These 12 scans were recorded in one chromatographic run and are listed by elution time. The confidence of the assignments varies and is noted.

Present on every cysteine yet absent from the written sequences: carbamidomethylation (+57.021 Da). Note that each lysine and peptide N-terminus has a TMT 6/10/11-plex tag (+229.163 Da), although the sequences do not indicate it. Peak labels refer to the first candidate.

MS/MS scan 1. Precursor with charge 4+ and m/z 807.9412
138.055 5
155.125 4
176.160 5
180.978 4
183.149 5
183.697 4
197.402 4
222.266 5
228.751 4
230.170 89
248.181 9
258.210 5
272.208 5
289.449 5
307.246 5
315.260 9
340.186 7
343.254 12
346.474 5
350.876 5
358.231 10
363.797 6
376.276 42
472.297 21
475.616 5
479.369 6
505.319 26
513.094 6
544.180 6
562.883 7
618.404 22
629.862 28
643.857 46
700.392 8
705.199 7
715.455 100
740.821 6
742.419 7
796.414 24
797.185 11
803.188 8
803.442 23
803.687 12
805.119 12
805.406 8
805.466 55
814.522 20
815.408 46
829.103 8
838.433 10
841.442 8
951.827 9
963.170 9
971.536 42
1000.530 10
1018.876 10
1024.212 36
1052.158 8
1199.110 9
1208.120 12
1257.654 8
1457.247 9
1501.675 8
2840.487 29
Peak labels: y1 +K at 376.28 | y2 +E at 505.32 | y3 +L at 618.40 | y4 +P at 715.46 | y4(2+) at 358.23 | y5 +V at 814.52 | y17(3+) at 805.12 | b1 +L at 343.25 | b2 +E at 472.30 | b5 +NND at 815.41 | b7(2+) +NK at 643.86 | b17(3+) at 805.41 | b18(3+) +V at 838.43 | b17-NH3(2+) at 1199.11 | a1 at 315.26 | p-H2O(4+) at 803.19 | p-NH3(4+) at 803.44 | internal PLE at 340.19 | tag ion at 230.17 | p-NH3(4+) M+1 at 803.69
Proposed sequence: LENNDNKPVTNSRDTQEVPLEK selected as M+1, probability 55%; LENNDNKPVTN[+0.9840]SRDTQEVPLEK, probability 20%

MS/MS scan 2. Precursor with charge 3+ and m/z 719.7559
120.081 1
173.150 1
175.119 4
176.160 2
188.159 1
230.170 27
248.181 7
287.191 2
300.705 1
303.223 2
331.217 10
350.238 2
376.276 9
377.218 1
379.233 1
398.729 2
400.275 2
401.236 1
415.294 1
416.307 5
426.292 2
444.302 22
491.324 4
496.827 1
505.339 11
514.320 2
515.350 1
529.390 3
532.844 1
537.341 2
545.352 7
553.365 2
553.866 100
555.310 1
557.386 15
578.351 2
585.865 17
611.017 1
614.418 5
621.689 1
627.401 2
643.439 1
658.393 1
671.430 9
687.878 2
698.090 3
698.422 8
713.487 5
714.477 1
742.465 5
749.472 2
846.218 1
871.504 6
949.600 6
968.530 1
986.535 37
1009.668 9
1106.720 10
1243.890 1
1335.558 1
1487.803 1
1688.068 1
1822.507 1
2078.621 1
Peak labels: y1 +K at 376.28 | y5(2+) at 415.29 | y7(2+) +PM[+15.9949] at 537.34 | y8(2+) +P at 585.87 | b1 +T at 331.22 | b2 +L at 444.30 | b3 +I at 557.39 | b4 +N at 671.43 | b5 +A at 742.47 | b6 +E at 871.50 | b7 +D at 986.54 | y2-NH3 at 515.35 | y3-NH3 at 614.42 | y4-NH3 at 713.49 | y7-CH4SO at 1009.67 | y7-CH4SO(2+) at 505.34 | y8-CH4SO at 1106.72 | y8-CH4SO(2+) at 553.87 | b2-H2O at 426.29 | b7-H2O at 968.53 | a1 at 303.22 | a2 at 416.31 | a3 at 529.39 | p-CH4SO(3+) at 698.09 | tag ion at 230.17 | p-CH4SO(3+) M+1 at 698.42
Proposed sequence: TLINAEDPPM[+15.9949]VVVRK selected as M+1, probability 90%; TLINAEDPP[+15.9949]MVVVRK selected as M+1, probability 10%
Same sequence; the site is what is uncertain.

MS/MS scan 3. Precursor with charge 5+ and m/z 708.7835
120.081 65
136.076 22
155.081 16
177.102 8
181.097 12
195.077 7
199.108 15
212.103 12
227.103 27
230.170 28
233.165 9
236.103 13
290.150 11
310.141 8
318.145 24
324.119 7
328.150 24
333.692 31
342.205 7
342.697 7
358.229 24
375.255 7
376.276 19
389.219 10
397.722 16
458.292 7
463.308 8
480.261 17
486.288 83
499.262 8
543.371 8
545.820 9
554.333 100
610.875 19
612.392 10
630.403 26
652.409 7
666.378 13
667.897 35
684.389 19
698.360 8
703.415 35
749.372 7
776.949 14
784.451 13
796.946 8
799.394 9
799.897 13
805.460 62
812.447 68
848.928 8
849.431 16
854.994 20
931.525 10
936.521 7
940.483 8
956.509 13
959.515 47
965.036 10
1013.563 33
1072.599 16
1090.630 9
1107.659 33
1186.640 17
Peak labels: y1 +K at 376.28 | y7 at 1107.66 | y7(2+) at 554.33 | y8(2+) +L at 610.88 | y9(2+) +N at 667.90 | y10(2+) +A at 703.42 | y11(2+) +F at 776.95 | y12(2+) +G at 805.46 | y13(2+) +V at 854.99 | y14(2+) +Y at 936.52 | y15(2+) +G at 965.04 | y16(2+) +P at 1013.56 | b1 +Q at 358.23 | b2 +Q at 486.29 | b4 +PT at 684.39 | b5 +Q at 812.45 | b6 +F at 959.52 | b7 +I at 1072.60 | b8 +N at 1186.64 | y3-NH3 at 652.41 | y7-NH3 at 1090.63 | y7-NH3(2+) at 545.82 | y12-NH3(2+) at 796.95 | b4-H2O at 666.38 | a2 at 458.29 | a5 at 784.45 | a6 at 931.53 | internal PG at 155.08 | internal PT-H2O at 181.10 | internal PT at 199.11 | internal NP at 212.10 | internal PE at 227.10 | internal PET-H2O at 310.14 | internal PGY at 318.15 | internal PET at 328.15 | internal QFI at 389.22 | imm(F) at 120.08 | imm(Y) at 136.08 | tag ion at 230.17
Proposed sequence: QQPTQFINPETPGYVGFANLPNQVHRK selected as M+1, probability 98%

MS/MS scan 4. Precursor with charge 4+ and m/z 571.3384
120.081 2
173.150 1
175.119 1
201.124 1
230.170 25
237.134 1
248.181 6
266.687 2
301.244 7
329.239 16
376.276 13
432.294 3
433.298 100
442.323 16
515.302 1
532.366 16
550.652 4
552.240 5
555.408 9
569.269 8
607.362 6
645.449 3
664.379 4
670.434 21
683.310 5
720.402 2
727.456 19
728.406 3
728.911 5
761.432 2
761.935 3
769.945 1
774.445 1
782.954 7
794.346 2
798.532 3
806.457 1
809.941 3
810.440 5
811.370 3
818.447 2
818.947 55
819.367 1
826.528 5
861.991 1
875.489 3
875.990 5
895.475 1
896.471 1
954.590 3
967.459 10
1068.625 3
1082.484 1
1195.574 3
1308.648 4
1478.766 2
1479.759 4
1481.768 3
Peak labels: y1 +K at 376.28 | y2 +G at 433.30 | y3 +V at 532.37 | y3(2+) at 266.69 | y4 +L at 645.45 | y9(2+) at 607.36 | y10(2+) +N at 664.38 | y11(2+) +Q at 728.41 | y13(2+) +GV at 806.46 | b1 +V at 329.24 | b2 +L at 442.32 | b3 +L at 555.41 | b4 +D at 670.43 | b5 +G at 727.46 | b6 +V at 826.53 | b7 +Q at 954.59 | b8 +N at 1068.63 | b12(2+) at 761.43 | b13(2+) +D at 818.95 | b14(2+) +L at 875.49 | b13-H2O(2+) at 809.94 | b13-NH3(2+) at 810.44 | a1 at 301.24 | a6 at 798.53 | internal PRAED at 569.27 | tag ion at 230.17 | y11(2+) M+1 at 728.91 | b12(2+) M+1 at 761.94 | b14(2+) M+1 at 875.99
Proposed sequence: VLLDGVQNPRAEDLVGK selected as M+1, probability 99%

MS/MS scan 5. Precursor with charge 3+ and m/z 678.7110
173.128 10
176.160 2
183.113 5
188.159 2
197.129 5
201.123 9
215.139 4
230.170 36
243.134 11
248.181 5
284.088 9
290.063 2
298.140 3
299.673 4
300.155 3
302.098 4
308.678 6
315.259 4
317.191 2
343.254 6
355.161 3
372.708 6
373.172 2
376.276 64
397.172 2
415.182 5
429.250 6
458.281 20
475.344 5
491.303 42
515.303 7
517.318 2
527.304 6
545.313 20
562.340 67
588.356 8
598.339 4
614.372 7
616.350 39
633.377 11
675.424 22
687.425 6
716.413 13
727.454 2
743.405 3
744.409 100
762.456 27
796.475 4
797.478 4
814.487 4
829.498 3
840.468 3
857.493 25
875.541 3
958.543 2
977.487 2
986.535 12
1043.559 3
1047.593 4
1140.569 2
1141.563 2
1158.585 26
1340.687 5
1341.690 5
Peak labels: y1 +K at 376.28 | y2 +D at 491.30 | y3 +A at 562.34 | y4 +L at 675.42 | y5 +S at 762.46 | y6 +L at 875.54 | y8 +GD at 1047.59 | b1 +L at 343.25 | b2 +D at 458.28 | b3 +S at 545.31 | b4 +A at 616.35 | b5 +Q at 744.41 | b6 +L at 857.49 | b7 +E at 986.54 | b8 +G at 1043.56 | b9 +D at 1158.59 | b3-H2O at 527.30 | b4-H2O at 598.34 | b6-NH3 at 840.47 | b9-H2O at 1140.57 | b9-NH3 at 1141.56 | b11-H2O at 1340.69 | a1 at 315.26 | a3 at 517.32 | a4 at 588.36 | a5 at 716.41 | a6 at 829.50 | a7 at 958.54 | internal LS-CO at 173.13 | internal LS-H2O at 183.11 | internal LS at 201.12 | internal LE-CO at 215.14 | internal LE at 243.13 | internal EGD-H2O at 284.09 | internal LEG at 300.16 | internal EGD at 302.10 | internal GDLS at 373.17 | internal LEGD at 415.18 | tag ion at 230.17 | b11-H2O M+1 at 1341.69
Proposed sequence: LDSAQLEGDLSLADK selected as M+1, probability 99%

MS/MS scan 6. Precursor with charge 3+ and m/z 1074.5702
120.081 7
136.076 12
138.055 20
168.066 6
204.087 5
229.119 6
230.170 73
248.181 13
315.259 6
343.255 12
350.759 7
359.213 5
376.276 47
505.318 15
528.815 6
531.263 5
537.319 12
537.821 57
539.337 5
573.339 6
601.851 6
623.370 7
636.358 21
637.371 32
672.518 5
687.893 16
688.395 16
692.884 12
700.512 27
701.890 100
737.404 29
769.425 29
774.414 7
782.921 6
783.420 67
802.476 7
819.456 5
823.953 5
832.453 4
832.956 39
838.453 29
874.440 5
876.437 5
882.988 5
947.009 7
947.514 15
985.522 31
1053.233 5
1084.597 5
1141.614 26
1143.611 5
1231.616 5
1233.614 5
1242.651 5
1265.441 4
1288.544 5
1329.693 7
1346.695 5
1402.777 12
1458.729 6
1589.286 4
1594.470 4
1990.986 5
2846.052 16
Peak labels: y1 +K at 376.28 | y2 +E at 505.32 | y3 +M at 636.36 | y4 +T at 737.40 | y5 +T at 838.45 | y6 +F at 985.52 | y7 +V at 1084.60 | y8 +G at 1141.61 | y9 +T at 1242.65 | y10 +S at 1329.69 | y11 +E at 1458.73 | b1 +I at 343.26 | b2 +K at 700.51 | b2(2+) at 350.76 | b5(2+) +W[+15.9949]GD at 537.82 | b6(2+) +A at 573.34 | b7(2+) +G at 601.85 | b8(2+) +A at 637.37 | b9 +E at 1402.78 | b9(2+) at 701.89 | b10(2+) +Y at 783.42 | b11(2+) +V at 832.96 | b13(2+) +VE at 947.01 | b5-H2O(2+) at 528.82 | b9-H2O(2+) at 692.88 | b10-H2O(2+) at 774.41 | b11-H2O(2+) at 823.95 | a1 at 315.26 | a2 at 672.52 | internal VE at 229.12 | imm(F) at 120.08 | imm(Y) at 136.08 | tag ion at 230.17 | b13(2+) M+1 at 947.51
Proposed sequence: IKW[+15.9949]GDAGAEYVVESTGVFTTMEK, probability 70%

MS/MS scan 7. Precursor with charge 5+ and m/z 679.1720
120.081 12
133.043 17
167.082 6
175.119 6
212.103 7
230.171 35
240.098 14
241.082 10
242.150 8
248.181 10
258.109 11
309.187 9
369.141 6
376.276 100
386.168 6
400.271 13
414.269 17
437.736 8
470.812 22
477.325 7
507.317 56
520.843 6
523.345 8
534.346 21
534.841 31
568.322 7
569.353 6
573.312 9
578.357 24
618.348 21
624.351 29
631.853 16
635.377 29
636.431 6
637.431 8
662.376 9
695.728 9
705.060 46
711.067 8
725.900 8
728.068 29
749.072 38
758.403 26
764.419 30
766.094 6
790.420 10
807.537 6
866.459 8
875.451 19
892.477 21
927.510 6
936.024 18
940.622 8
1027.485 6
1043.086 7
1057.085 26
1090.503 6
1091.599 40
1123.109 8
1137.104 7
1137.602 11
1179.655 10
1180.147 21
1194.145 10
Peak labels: y1 +K at 376.28 | y2 +M at 507.32 | y3 +Q at 635.38 | y4 +E at 764.42 | y5 +Q at 892.48 | b5(2+) at 414.27 | b6 +L at 940.62 | b6(2+) at 470.81 | b7(2+) +Q at 534.84 | b8(2+) +S at 578.36 | b14(2+) at 936.02 | b14(3+) at 624.35 | b16(2+) +LE at 1057.09 | b16(3+) at 705.06 | b17(2+) +C at 1137.10 | b17(3+) at 758.40 | y3-NH3 at 618.35 | y5-NH3 at 875.45 | y5-H2O(2+) at 437.74 | b14-NH3(2+) at 927.51 | internal QE-H2O at 240.10 | internal QI at 242.15 | internal QE at 258.11 | internal QEQ at 386.17 | imm(F) at 120.08 | imm(C(cam)) at 133.04 | tag ion at 230.17 | b17(2+) M+1 at 1137.60
Proposed sequence: RVTQILQSPAFREDLECLIQEQMK selected as M+1, probability 99%

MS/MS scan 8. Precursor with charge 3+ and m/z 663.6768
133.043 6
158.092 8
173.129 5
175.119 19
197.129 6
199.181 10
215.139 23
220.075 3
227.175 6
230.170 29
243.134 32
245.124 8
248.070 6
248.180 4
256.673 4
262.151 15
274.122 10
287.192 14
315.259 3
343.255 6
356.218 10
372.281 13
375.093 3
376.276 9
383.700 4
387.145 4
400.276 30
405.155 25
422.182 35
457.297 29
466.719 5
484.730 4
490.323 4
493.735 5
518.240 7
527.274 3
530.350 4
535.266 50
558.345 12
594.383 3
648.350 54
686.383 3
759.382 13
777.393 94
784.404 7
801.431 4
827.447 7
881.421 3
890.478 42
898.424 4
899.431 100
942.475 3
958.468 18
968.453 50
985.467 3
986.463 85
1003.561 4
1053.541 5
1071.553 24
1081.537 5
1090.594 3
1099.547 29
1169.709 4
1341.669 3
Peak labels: y1 +R at 175.12 | y2 +S at 262.15 | y3 +C at 422.18 | y4 +I at 535.27 | y5 +I at 648.35 | y6 +E at 777.39 | y7 +I at 890.48 | y8 +L at 1003.56 | y9 +S at 1090.59 | b1 +G at 287.19 | b2 +L at 400.28 | b3 +G at 457.30 | b4 +T at 558.35 | b6 +D[-18.0106]E at 784.40 | b7 +D at 899.43 | b8 +S at 986.46 | b9 +L at 1099.55 | b11 +IE at 1341.67 | y1-NH3 at 158.09 | y2-NH3 at 245.12 | y3-NH3 at 405.16 | y4-NH3 at 518.24 | y6-H2O at 759.38 | b7-H2O at 881.42 | b8-H2O at 968.45 | b9-H2O at 1081.54 | a2 at 372.28 | a4 at 530.35 | a8 at 958.47 | a9 at 1071.55 | internal LI-CO at 199.18 | internal IE-CO at 215.14 | internal CS-CO at 220.08 | internal LI at 227.18 | internal IE at 243.13 | internal CS at 248.07 | internal IC at 274.12 | internal LIE at 356.22 | imm(C(cam)) at 133.04 | tag ion at 230.17
Proposed sequence: GLGTD[-18.0106]EDSLIEIICSR, probability 55%; GLGTDE[-18.0106]DSLIEIICSR, probability 30%; GLGTDED[-18.0106]SLIEIICSR, probability 5%
Same sequence; the site is what is uncertain.

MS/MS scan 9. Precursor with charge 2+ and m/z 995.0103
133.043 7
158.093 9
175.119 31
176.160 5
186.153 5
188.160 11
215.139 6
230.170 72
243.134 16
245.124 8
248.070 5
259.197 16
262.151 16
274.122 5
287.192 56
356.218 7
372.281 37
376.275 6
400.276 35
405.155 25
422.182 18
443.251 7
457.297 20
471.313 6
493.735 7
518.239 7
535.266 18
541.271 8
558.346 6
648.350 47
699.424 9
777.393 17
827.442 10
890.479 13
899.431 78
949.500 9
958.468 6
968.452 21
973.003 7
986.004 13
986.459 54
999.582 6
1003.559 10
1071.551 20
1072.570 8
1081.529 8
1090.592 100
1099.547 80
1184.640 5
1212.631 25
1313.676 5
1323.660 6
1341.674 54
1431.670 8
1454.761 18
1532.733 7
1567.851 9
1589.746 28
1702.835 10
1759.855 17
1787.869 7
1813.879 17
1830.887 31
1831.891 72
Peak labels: y1 +R at 175.12 | y2 +S at 262.15 | y3 +C at 422.18 | y4 +I at 535.27 | y5 +I at 648.35 | y6 +E at 777.39 | y7 +I at 890.48 | y8 +L at 1003.56 | y9 +S at 1090.59 | y12 +D[-18.0106]ED at 1431.67 | y13 +T at 1532.73 | y14 +G at 1589.75 | y15 +L at 1702.84 | b1 +G at 287.19 | b2 +L at 400.28 | b3 +G at 457.30 | b4 +T at 558.35 | b7 +D[-18.0106]ED at 899.43 | b8 +S at 986.46 | b9 +L at 1099.55 | b10 +I at 1212.63 | b11 +E at 1341.67 | b12 +I at 1454.76 | b13 +I at 1567.85 | y1-NH3 at 158.09 | y2-NH3 at 245.12 | y3-NH3 at 405.16 | y4-NH3 at 518.24 | b8-H2O at 968.45 | b9-H2O at 1081.53 | b11-H2O at 1323.66 | a1 at 259.20 | a2 at 372.28 | a8 at 958.47 | a9 at 1071.55 | a10 at 1184.64 | a11 at 1313.68 | p-H2O(2+) at 986.00 | internal IE-CO at 215.14 | internal IE at 243.13 | internal CS at 248.07 | internal IC at 274.12 | internal LIE at 356.22 | internal SLIE at 443.25 | imm(C(cam)) at 133.04 | tag ion at 230.17
Proposed sequence: GLGTD[-18.0106]EDSLIEIICSR, probability 35%; GLGTDED[-18.0106]SLIEIICSR, probability 35%; GLGTDE[-18.0106]DSLIEIICSR, probability 20%
Same sequence; the site is what is uncertain.

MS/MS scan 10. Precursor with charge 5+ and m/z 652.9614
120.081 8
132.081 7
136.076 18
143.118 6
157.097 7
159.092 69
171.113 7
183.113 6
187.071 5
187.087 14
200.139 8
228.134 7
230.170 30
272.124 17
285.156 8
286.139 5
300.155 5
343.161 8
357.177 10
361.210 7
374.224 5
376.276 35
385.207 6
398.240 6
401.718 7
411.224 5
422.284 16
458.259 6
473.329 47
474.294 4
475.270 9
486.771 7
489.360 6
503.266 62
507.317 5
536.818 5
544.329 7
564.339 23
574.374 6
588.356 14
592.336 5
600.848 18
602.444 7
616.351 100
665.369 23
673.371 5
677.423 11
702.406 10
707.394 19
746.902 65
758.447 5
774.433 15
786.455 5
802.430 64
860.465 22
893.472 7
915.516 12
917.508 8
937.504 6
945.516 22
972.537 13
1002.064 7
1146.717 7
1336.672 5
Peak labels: y1 +K at 376.28 | y2 +P at 473.33 | y3 +T at 574.37 | y5(2+) +RL at 422.28 | y7(2+) +ND at 536.82 | y8(2+) +Q at 600.85 | y9(2+) +E at 665.37 | y10(2+) +Y at 746.90 | y12(2+) +NI at 860.47 | y14(2+) +GL at 945.52 | y15(2+) +L at 1002.06 | b2 +GS at 374.22 | b3 +E at 503.27 | b4 +L at 616.35 | b5 +W at 802.43 | b6 +L at 915.52 | b7 +G at 972.54 | y8-NH3(2+) at 592.34 | a3 at 475.27 | a4 at 588.36 | a5 at 774.43 | internal LG-CO at 143.12 | internal GV at 157.10 | internal LG at 171.11 | internal DA at 187.07 | internal LN-CO at 200.14 | internal LN at 228.13 | internal GVD at 272.12 | internal GLN at 285.16 | internal VDA at 286.14 | internal DAL at 300.16 | internal GVDA at 343.16 | internal DALG at 357.18 | internal LGVD at 385.21 | internal LGLN at 398.24 | imm(Y) at 136.08 | imm(W) at 159.09 | tag ion at 230.17
Proposed sequence: GSELWLGVDALGLNIYEQNDRLTPK selected as M+1, probability 99%

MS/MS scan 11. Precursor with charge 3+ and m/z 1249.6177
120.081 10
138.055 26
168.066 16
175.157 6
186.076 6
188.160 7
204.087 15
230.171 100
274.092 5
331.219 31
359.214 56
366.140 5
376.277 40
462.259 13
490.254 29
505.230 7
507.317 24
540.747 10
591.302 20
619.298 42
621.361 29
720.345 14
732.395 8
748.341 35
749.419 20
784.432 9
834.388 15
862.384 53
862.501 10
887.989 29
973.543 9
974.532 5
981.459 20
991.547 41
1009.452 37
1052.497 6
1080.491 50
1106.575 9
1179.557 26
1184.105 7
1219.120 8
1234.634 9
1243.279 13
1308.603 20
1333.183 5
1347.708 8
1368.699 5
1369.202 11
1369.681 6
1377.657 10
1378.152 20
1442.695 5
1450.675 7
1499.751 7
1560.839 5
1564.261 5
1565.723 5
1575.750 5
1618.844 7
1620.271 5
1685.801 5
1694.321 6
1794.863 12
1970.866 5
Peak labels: y1 +K at 376.28 | y2 +M at 507.32 | y3 +N at 621.36 | y4 +Q at 749.42 | y5 +I at 862.50 | y6 +E at 991.55 | y7 +D at 1106.58 | y8 +Q at 1234.63 | y9 +L at 1347.71 | y11 +GR at 1560.84 | y13(2+) +TI at 887.99 | y19(2+) at 1219.12 | y21(2+) +VE at 1333.18 | y22(2+) +A at 1368.70 | b1 +E at 359.21 | b2 +M at 490.25 | b3 +E at 619.30 | b4 +E at 748.34 | b5 +N at 862.38 | b6 +F at 1009.45 | b7 +A at 1080.49 | b8 +V at 1179.56 | b9 +E at 1308.60 | b11 +AA at 1450.68 | b15 at 1970.87 | b22(2+) at 1377.66 | y4-NH3 at 732.40 | y6-H2O at 973.54 | a1 at 331.22 | a2 at 462.26 | a3 at 591.30 | a4 at 720.35 | a5 at 834.39 | a6 at 981.46 | a7 at 1052.50 | p-NH3(3+) at 1243.28 | imm(F) at 120.08 | tag ion at 230.17 | y22(2+) M+1 at 1369.20 | b22(2+) M+1 at 1378.15
Proposed sequence: EMEENFAVEAANYQDTIGRLQDEIQNMK selected as M+2, probability 98%

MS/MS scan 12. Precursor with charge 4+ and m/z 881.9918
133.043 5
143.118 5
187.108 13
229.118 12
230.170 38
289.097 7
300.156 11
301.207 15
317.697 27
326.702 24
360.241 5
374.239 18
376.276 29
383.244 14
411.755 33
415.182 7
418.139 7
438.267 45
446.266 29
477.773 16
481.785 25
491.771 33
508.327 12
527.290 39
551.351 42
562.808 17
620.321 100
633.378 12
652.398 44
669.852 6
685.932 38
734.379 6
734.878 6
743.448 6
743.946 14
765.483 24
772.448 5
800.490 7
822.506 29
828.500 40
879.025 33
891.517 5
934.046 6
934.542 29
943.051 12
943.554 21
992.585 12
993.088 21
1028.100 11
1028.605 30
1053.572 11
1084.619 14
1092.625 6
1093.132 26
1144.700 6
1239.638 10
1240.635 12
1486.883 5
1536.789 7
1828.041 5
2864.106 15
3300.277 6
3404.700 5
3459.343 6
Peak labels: y1 +K at 376.28 | y3 +QE at 633.38 | y6(2+) +ILR at 508.33 | y9(2+) +LLE at 685.93 | y10(2+) +D at 743.45 | y12(2+) +GL at 828.50 | y13(2+) +T at 879.03 | y14(2+) +Q at 943.05 | y15(2+) +V at 992.59 | y16(2+) +A at 1028.10 | y17(2+) +E at 1092.63 | b1 +A at 301.21 | b2 +H at 438.27 | b3 +I at 551.35 | b4 +T at 652.40 | b4(2+) at 326.70 | b5 +L at 765.48 | b5(2+) at 383.24 | b6 +G at 822.51 | b6(2+) at 411.76 | b7(2+) +C at 491.77 | b8 +A at 1053.57 | b8(2+) at 527.29 | b9(2+) +A at 562.81 | b10 +D at 1239.64 | b10(2+) at 620.32 | b11(2+) +V at 669.85 | b12(2+) +E at 734.38 | y4-NH3 at 772.45 | y14-H2O(2+) at 934.05 | y14-NH3(2+) at 934.54 | b4-H2O(2+) at 317.70 | b5-H2O(2+) at 374.24 | internal VE at 229.12 | internal GCA at 289.10 | internal VEA at 300.16 | internal ADVE at 415.18 | internal CAAD at 418.14 | imm(C(cam)) at 133.04 | tag ion at 230.17 | b12(2+) M+1 at 734.88 | y10(2+) M+1 at 743.95 | y14(2+) M+1 at 943.55 | y15(2+) M+1 at 993.09 | y16(2+) M+1 at 1028.61 | y17(2+) M+1 at 1093.13 | b10 M+1 at 1240.64
Proposed sequence: AHITLGCAADVEAVQTGLDLLEILRQEK selected as M+3, probability 99%

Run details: The specimen is from Homo sapiens. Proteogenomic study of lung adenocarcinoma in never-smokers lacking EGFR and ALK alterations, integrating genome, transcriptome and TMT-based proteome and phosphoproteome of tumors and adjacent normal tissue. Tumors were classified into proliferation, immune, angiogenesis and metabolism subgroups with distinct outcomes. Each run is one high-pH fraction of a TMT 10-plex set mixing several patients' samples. Cleaved with trypsin. Recorded with HCD fragmentation (instrument: Q Exactive).